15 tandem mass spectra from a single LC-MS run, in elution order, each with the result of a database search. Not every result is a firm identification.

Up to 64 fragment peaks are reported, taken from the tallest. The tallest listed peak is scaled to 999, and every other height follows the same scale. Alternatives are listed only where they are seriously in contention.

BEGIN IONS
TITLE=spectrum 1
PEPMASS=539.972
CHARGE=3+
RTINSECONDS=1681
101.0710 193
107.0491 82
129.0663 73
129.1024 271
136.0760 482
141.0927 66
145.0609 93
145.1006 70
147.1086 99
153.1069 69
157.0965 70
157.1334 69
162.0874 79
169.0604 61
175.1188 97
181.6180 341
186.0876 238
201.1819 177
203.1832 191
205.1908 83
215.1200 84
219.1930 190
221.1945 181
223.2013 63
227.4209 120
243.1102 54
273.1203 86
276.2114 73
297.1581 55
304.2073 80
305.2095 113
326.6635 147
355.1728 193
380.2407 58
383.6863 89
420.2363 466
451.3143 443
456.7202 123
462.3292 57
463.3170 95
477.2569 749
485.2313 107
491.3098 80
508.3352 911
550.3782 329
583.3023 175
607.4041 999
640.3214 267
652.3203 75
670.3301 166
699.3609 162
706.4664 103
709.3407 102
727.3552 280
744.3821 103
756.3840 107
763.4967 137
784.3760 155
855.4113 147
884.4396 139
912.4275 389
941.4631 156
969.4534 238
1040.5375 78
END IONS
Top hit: no reliable match

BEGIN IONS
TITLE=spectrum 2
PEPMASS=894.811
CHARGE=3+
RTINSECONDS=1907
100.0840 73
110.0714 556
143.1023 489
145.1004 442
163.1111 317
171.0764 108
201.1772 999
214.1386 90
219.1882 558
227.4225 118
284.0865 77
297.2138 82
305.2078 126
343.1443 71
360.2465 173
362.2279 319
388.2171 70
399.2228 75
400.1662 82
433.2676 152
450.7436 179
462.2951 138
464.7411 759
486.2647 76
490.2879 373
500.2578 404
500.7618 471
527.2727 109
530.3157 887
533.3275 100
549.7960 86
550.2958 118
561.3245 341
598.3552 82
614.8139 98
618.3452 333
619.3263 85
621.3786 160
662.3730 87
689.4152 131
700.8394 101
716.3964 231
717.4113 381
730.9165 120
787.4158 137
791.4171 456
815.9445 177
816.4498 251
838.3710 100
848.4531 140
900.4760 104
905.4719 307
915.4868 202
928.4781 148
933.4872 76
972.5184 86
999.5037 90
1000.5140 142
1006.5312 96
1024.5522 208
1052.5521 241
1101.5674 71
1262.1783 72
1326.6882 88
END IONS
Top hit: [iTRAQ8plex]-AGGAPASPPSAGTRTC[Carbamidomethyl]TVTEGK[iTRAQ8plex] via the M+1 peak (confidence 30%) or [iTRAQ8plex]-QQGAGQQAHALPVFPRFPEGSR (confidence 10%) or something else (confidence 60%)
Another sequence also explains some of the peaks.
Fragment annotation under the best match: 433.2676: b2, 462.2951: a3, 490.2879: b3, 549.7960: y7++, 550.2958: y7++ iso1, 561.3245: b4, 816.4498: b7, 933.4872: y15++, 972.5184: b18++, 1052.5521: y18-NH3++, 1326.6882: b13

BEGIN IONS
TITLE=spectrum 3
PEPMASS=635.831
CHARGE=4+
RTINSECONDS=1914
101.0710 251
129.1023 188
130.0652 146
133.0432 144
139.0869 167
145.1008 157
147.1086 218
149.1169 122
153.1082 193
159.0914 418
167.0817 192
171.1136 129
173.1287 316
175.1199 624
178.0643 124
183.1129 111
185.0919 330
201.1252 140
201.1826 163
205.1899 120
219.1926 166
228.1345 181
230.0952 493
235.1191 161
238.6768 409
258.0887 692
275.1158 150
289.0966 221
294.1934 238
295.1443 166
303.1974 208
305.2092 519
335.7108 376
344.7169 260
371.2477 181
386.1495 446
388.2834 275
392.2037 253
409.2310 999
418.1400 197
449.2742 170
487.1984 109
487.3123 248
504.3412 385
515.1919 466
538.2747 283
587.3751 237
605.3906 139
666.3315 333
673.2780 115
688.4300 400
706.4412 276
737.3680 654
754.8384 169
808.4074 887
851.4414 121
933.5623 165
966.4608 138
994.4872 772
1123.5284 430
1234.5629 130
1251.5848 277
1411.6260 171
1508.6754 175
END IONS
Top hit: [iTRAQ8plex]-KATTVAGVPC[Carbamidomethyl]QEWAAQEPHR (confidence 60%) or K[iTRAQ8plex]ATTVAGVPC[Carbamidomethyl]QEWAAQEPHR (confidence 40%)
Localization is not certain.
Fragment annotation under the best match: 101.0710: imm(Q), 133.0432: imm(C(cam)), 159.0914: imm(W), 171.1136: int. VA, 173.1287: int. TV-CO, 175.1199: y1, 183.1129: int. TV-H2O, 201.1252: int. TV, 228.1345: int. VAG, 230.0952: int. PC[Carbamidomethyl]-CO, 235.1191: int. PH, 258.0887: int. PC[Carbamidomethyl], 289.0966: int. C[Carbamidomethyl]Q, 294.1934: b3-H2O++, 303.1974: b3++, 344.7169: b4-H2O++, 386.1495: int. PC[Carbamidomethyl]Q, 392.2037: y3-NH3, 409.2310: y3, 418.1400: int. C[Carbamidomethyl]QE, 487.3123: b2-NH3, 504.3412: b2, 515.1919: int. PC[Carbamidomethyl]QE, 538.2747: y4, 587.3751: b3-H2O, 605.3906: b3, 666.3315: y5, 688.4300: b4-H2O, 706.4412: b4, 737.3680: y6, 754.8384: y12++, 808.4074: y7, 933.5623: b7, 994.4872: y8, 1123.5284: y9, 1234.5629: y10-NH3, 1251.5848: y10, 1411.6260: y11, 1508.6754: y12

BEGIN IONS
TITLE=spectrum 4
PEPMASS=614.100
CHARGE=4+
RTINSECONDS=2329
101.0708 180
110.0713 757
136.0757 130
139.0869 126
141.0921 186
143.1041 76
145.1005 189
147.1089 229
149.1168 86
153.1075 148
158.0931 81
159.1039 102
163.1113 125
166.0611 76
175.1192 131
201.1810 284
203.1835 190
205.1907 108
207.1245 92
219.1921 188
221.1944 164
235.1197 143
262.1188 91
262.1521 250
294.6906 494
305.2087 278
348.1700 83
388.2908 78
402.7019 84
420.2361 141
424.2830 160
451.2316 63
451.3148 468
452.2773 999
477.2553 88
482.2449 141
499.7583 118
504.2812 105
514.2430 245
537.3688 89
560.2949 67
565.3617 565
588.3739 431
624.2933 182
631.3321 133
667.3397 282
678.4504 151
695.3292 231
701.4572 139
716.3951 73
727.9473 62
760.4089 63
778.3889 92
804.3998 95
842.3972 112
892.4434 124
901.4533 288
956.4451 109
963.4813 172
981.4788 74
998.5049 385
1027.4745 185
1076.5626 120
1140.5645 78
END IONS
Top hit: [iTRAQ8plex]-FIIQSEK[iTRAQ8plex]PPHYLESR via the M+1 peak (confidence 99%)
Fragment annotation: 101.0708: imm(Q), 110.0713: imm(H), 136.0757: imm(Y), 158.0931: y1-NH3, 175.1192: y1, 207.1245: int. PH-CO, 235.1197: int. PH, 262.1521: y2, 402.7019: y6++, 424.2830: a1, 451.2316: y7++, 452.2773: b1, 499.7583: y8++, 504.2812: y4, 537.3688: a2, 565.3617: b2, 667.3397: y5, 678.4504: b3, 727.9473: b7++, 804.3998: y6, 901.4533: y7, 981.4788: y8-NH3, 998.5049: y8

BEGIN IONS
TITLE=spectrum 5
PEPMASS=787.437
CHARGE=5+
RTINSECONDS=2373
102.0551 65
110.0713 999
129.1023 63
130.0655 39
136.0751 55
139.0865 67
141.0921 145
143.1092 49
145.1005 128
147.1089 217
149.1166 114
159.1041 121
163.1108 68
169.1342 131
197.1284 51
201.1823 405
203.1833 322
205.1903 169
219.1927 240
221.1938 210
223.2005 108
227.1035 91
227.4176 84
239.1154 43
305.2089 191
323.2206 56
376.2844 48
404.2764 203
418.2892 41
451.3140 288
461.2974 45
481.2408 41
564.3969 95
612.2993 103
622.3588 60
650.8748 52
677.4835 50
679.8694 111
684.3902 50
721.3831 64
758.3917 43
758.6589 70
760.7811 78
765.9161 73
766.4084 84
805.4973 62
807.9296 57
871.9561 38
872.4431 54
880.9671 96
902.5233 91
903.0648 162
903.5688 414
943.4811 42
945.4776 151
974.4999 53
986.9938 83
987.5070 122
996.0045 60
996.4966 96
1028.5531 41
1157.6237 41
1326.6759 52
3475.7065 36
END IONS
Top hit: [iTRAQ8plex]-VYK[iTRAQ8plex]EDDTATEETHPVSWK[iTRAQ8plex]PEIIK[iTRAQ8plex] via the M+1 peak (confidence 99%)
Fragment annotation: 102.0551: imm(E), 110.0713: imm(H), 136.0751: imm(Y), 169.1342: int. PV-CO, 197.1284: int. PV, 227.1035: int. PE, 305.2089: tag ion, 376.2844: a1, 404.2764: b1, 451.3140: y1, 564.3969: y2, 622.3588: b5++, 677.4835: y3, 679.8694: b6++, 721.3831: b7-H2O++, 765.9161: b8++, 807.9296: b9-NH3++, 871.9561: b10-H2O++, 872.4431: b10-NH3++, 880.9671: b10++, 903.0648: y10++, 903.5688: y5, 945.4776: b11++, 986.9938: b12-H2O++, 987.5070: b12-NH3++, 996.0045: b12++

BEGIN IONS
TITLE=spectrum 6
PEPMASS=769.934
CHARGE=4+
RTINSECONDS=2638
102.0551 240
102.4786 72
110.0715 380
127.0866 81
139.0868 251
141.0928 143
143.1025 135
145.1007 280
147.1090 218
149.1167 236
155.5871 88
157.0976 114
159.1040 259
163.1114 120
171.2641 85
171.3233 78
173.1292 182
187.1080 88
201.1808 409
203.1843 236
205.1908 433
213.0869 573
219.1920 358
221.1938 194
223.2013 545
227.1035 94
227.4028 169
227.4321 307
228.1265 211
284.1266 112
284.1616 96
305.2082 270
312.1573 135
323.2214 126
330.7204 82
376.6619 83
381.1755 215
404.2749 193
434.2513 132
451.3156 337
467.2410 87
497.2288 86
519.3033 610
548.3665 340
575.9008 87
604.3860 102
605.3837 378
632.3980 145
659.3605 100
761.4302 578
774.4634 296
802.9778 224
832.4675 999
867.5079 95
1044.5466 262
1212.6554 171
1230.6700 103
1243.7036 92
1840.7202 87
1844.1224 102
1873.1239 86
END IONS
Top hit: [iTRAQ8plex]-VDIE[Methyl]GPDVSLEGPEGNLK[iTRAQ8plex]GPK[iTRAQ8plex] (confidence 20%) or [iTRAQ8plex]-VDIEGPD[Methyl]VSLEGPEGNLK[iTRAQ8plex]GPK[iTRAQ8plex] (confidence 15%) or something else (confidence 65%)
Localization is not certain.
Fragment annotation under the best match: 102.0551: imm(E), 305.2082: tag ion, 404.2749: b1, 451.3156: y1, 519.3033: b2, 548.3665: y2, 575.9008: y5++, 604.3860: a3, 605.3837: y3, 632.3980: b3, 774.4634: y9++, 802.9778: y10++, 832.4675: b5, 867.5079: y11++, 1044.5466: b7, 1212.6554: b9-H2O, 1230.6700: b9

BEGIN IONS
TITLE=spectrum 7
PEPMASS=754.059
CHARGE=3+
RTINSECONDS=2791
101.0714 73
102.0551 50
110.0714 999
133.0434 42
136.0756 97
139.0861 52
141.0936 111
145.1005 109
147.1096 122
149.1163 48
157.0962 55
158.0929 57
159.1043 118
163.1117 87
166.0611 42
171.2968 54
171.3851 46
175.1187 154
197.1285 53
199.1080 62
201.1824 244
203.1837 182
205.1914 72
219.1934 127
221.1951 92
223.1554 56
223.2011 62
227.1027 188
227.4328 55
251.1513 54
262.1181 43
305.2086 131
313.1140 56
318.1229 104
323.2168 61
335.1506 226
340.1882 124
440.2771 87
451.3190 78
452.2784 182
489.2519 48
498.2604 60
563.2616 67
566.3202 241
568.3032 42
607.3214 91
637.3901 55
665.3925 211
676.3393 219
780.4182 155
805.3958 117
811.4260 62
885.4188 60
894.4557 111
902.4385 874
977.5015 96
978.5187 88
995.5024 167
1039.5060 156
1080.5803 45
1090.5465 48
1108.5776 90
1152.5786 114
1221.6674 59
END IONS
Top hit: [iTRAQ8plex]-FNVN[Deamidated]NTILHPEIVEC[Carbamidomethyl]R (confidence 95%)
Fragment annotation: 102.0551: imm(E), 110.0714: imm(H), 133.0434: imm(C(cam)), 158.0929: y1-NH3, 175.1187: y1, 199.1080: int. PE-CO, 223.1554: int. LH-CO, 227.1027: int. PE, 251.1513: int. LH, 318.1229: y2-NH3, 335.1506: y2, 340.1882: int. PEI, 452.2784: b1, 563.2616: y4, 566.3202: b2, 637.3901: a3, 665.3925: b3, 676.3393: y5, 780.4182: b4, 805.3958: y6, 885.4188: y7-NH3, 894.4557: b5, 902.4385: y7, 977.5015: b6-H2O, 995.5024: b6, 1039.5060: y8, 1108.5776: b7, 1152.5786: y9, 1221.6674: b8

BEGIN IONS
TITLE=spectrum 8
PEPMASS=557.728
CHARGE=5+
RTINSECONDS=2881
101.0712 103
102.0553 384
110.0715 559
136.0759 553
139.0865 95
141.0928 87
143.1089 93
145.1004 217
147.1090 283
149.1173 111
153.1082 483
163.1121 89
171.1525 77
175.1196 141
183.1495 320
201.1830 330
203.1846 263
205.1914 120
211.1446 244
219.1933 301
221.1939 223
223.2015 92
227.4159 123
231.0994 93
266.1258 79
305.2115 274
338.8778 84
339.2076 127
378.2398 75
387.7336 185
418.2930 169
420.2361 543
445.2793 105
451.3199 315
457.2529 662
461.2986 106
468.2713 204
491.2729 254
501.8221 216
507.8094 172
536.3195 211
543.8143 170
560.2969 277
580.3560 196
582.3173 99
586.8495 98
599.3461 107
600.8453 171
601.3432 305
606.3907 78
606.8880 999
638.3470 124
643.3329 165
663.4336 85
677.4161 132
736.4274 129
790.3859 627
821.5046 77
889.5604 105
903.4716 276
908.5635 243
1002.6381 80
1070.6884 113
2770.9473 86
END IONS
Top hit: [iTRAQ8plex]-YNK[iTRAQ8plex]GELTALVHQLQEK[iTRAQ8plex] via the M+1 peak (confidence 95%)
Fragment annotation: 101.0712: imm(Q), 102.0553: imm(E), 110.0715: imm(H), 136.0759: imm(Y), 305.2115: tag ion, 451.3199: y1, 468.2713: b1, 507.8094: b3++, 536.3195: b4++, 543.8143: y6++, 580.3560: y2, 582.3173: b2, 600.8453: b5++, 601.3432: b5++ iso1, 821.5046: y4

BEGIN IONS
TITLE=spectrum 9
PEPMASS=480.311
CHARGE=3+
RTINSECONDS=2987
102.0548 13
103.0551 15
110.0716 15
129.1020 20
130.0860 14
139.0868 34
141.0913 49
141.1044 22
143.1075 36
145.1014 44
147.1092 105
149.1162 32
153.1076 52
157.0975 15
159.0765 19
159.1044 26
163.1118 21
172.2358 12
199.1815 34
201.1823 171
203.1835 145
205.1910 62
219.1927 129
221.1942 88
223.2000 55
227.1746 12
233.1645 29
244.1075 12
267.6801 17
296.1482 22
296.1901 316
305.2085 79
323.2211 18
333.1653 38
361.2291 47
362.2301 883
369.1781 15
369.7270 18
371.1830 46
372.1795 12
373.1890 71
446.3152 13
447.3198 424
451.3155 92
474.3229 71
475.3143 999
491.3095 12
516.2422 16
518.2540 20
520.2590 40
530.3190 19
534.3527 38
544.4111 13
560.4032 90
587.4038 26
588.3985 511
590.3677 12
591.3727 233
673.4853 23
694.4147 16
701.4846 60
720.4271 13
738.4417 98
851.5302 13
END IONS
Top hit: [iTRAQ8plex]-GILLFGT[Dehydrated]K[iTRAQ8plex] (confidence 90%)
Fragment annotation: 199.1815: int. IL-CO, 227.1746: int. IL, 267.6801: y2++, 296.1901: y3++, 305.2085: tag ion, 362.2301: b1, 369.7270: y4++, 447.3198: a2, 451.3155: y1, 475.3143: b2, 534.3527: y2, 560.4032: a3, 588.3985: b3, 591.3727: y3, 673.4853: a4, 701.4846: b4, 720.4271: y4-H2O, 738.4417: y4, 851.5302: y5

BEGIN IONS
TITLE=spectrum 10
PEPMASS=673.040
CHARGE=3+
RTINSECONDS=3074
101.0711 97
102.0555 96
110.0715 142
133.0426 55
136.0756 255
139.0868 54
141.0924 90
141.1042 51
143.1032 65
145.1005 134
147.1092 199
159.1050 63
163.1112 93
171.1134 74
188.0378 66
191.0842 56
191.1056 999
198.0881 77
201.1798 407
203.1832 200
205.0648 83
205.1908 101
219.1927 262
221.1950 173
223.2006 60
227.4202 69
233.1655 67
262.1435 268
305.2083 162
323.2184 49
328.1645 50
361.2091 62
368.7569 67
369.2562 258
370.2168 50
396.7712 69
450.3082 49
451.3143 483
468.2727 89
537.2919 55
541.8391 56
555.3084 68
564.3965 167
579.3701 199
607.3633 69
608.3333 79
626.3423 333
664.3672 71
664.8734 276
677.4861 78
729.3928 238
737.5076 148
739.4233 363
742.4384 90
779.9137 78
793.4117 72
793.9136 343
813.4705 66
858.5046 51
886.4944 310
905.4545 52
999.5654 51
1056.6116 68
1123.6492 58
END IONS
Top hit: [iTRAQ8plex]-YSALFLGM[Oxidation]AYGAK[iTRAQ8plex] via the M+1 peak (confidence 99%)
Fragment annotation: 136.0756: imm(Y), 305.2083: tag ion, 451.3143: y1, 468.2727: b1, 537.2919: b2-H2O, 555.3084: b2, 579.3701: y3, 608.3333: b3-H2O, 626.3423: b3, 739.4233: b4, 742.4384: y4, 813.4705: y5, 886.4944: b5, 999.5654: b6, 1056.6116: b7

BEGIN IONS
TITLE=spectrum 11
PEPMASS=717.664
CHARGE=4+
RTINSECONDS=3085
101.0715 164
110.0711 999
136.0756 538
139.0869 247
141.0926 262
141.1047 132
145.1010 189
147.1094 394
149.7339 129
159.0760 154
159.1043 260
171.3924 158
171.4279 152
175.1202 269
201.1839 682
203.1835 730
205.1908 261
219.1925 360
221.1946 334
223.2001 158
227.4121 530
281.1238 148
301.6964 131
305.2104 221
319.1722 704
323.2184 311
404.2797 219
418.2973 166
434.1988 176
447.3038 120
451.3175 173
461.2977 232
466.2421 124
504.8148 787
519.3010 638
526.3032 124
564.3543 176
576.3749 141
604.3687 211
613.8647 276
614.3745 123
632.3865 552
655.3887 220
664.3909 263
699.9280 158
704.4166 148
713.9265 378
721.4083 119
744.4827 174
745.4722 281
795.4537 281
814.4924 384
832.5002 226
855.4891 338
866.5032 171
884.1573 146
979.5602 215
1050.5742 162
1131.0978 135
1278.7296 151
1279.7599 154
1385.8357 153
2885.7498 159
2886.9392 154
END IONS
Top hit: [iTRAQ8plex]-VK[iTRAQ8plex]D[Carbamidomethyl]FATVYVEAIK[iTRAQ8plex]DSGR (confidence 50%) or something else (confidence 50%)
Fragment annotation: 136.0756: imm(Y), 175.1202: y1, 305.2104: tag ion, 319.1722: y3, 404.2797: b1, 434.1988: y4, 504.8148: b3++, 613.8647: b5++, 655.3887: b6-H2O++, 664.3909: b6++, 713.9265: b7++, 721.4083: y10++, 795.4537: b8++, 866.5032: y5, 1278.7296: y9

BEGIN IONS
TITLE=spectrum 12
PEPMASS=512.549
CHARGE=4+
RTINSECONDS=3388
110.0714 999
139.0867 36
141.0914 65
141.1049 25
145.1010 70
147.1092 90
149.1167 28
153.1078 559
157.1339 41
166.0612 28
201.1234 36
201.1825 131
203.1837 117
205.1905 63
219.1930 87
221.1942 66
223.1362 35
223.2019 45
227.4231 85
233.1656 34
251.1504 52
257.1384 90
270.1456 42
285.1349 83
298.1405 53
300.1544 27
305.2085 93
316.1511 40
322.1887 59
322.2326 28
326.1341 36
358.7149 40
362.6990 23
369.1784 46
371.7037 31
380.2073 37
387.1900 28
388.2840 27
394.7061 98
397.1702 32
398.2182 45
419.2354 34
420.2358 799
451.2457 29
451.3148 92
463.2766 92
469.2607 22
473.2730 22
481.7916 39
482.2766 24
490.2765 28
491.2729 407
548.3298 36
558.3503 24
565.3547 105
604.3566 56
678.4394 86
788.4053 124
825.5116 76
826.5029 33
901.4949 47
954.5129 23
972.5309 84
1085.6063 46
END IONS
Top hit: [iTRAQ8plex]-DALS[Dehydrated]DLALHFLNK[iTRAQ8plex] (confidence 50%) or [iTRAQ8plex]-DALSD[Dehydrated]LALHFLNK[iTRAQ8plex] (confidence 40%)
Localization is not certain.
Fragment annotation under the best match: 110.0714: imm(H), 251.1504: int. LH, 257.1384: int. HF-CO, 285.1349: int. HF, 300.1544: int. DLA, 305.2085: tag ion, 398.2182: int. LHF, 420.2358: b1, 451.3148: y1, 463.2766: a2, 473.2730: y5-NH3++, 481.7916: y5++, 491.2729: b2, 548.3298: y2-NH3, 565.3547: y2, 604.3566: b3, 678.4394: y3, 788.4053: b5, 825.5116: y4, 901.4949: b6, 954.5129: b7-H2O, 972.5309: b7, 1085.6063: b8

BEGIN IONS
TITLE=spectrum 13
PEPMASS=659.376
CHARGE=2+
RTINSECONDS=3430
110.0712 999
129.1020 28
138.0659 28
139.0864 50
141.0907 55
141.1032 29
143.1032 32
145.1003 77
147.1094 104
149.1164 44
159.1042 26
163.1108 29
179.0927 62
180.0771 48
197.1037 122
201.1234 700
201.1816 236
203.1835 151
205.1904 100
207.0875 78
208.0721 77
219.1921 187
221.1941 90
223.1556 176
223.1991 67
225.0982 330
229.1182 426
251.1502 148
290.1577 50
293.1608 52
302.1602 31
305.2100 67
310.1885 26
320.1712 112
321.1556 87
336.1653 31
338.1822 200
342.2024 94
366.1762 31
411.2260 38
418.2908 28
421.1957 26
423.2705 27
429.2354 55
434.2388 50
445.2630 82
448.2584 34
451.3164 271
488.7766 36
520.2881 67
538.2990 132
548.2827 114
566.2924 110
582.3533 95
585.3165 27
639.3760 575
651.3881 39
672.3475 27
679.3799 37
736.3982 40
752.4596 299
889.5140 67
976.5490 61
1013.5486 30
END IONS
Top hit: DILSHLGMK[iTRAQ8plex] (confidence 99%)
Fragment annotation: 110.0712: imm(H), 197.1037: int. SH-CO, 201.1234: a2, 207.0875: int. SH-H2O, 223.1556: int. HL-CO, 225.0982: int. SH, 229.1182: b2, 251.1502: int. HL, 305.2100: tag ion, 320.1712: int. LSH-H2O, 338.1822: int. LSH, 342.2024: b3, 411.2260: b4-H2O, 429.2354: b4, 445.2630: y5++, 451.3164: y1, 488.7766: y6++, 538.2990: a5, 548.2827: b5-H2O, 566.2924: b5, 582.3533: y2, 639.3760: y3, 679.3799: b6, 736.3982: b7, 752.4596: y4, 889.5140: y5, 976.5490: y6

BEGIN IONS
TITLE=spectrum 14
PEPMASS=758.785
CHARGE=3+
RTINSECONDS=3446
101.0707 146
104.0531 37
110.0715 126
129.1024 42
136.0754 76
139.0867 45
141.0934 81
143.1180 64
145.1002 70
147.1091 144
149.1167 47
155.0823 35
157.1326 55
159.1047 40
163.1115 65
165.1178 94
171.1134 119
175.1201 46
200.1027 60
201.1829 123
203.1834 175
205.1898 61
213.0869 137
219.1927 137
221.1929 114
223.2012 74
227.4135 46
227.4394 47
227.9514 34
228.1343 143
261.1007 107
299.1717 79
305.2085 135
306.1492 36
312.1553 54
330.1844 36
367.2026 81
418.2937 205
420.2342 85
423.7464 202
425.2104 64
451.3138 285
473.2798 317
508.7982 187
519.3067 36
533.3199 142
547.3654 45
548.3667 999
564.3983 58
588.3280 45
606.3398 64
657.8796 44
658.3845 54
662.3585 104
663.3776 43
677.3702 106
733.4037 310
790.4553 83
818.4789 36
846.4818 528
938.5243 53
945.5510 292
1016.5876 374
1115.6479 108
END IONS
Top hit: [iTRAQ8plex]-IN[Deamidated]EAIVAVQAIIADPK[iTRAQ8plex] (confidence 99%)
Fragment annotation: 101.0707: imm(Q), 143.1180: int. VA-CO, 171.1134: int. VA, 200.1027: int. QA, 213.0869: int. DP, 228.1343: int. VQ, 299.1717: int. AVQ, 305.2085: tag ion, 418.2937: b1, 451.3138: y1, 533.3199: b2, 548.3667: y2, 662.3585: b3, 733.4037: b4, 846.4818: b5, 945.5510: b6, 1016.5876: b7, 1115.6479: b8

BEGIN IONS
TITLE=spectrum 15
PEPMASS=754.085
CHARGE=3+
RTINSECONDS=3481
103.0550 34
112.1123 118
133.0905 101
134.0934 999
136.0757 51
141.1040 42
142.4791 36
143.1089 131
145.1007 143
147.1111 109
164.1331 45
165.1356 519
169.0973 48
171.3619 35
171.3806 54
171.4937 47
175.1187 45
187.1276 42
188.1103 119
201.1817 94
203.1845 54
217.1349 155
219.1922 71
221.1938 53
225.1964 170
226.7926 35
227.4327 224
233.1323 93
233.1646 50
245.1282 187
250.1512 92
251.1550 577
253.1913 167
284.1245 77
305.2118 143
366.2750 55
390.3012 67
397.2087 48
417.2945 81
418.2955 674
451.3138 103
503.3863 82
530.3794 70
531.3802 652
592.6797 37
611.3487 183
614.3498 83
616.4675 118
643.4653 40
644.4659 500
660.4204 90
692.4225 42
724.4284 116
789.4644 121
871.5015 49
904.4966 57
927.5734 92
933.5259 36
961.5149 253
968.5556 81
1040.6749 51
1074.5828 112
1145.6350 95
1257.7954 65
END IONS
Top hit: [iTRAQ8plex]-LLEEN[Deamidated]GLAFPFIC[Carbamidomethyl]K[iTRAQ8plex] (confidence 99%)
Fragment annotation: 305.2118: tag ion, 390.3012: a1, 418.2955: b1, 451.3138: y1, 503.3863: a2, 531.3802: b2, 611.3487: y2, 660.4204: b3, 724.4284: y3, 789.4644: b4, 871.5015: y4, 904.4966: b5, 961.5149: b6, 968.5556: y5, 1145.6350: b8

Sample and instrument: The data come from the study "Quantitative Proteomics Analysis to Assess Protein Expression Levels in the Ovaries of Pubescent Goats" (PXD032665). The sample derives from Capra hircus. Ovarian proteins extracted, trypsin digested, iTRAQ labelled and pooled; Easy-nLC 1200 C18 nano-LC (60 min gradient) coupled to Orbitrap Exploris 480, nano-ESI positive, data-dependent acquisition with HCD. Conditions of this sample: strain: Anhui white goat; material: ovary; itraq mix: prepubertal and pubertal ovaries. The protease used was trypsin.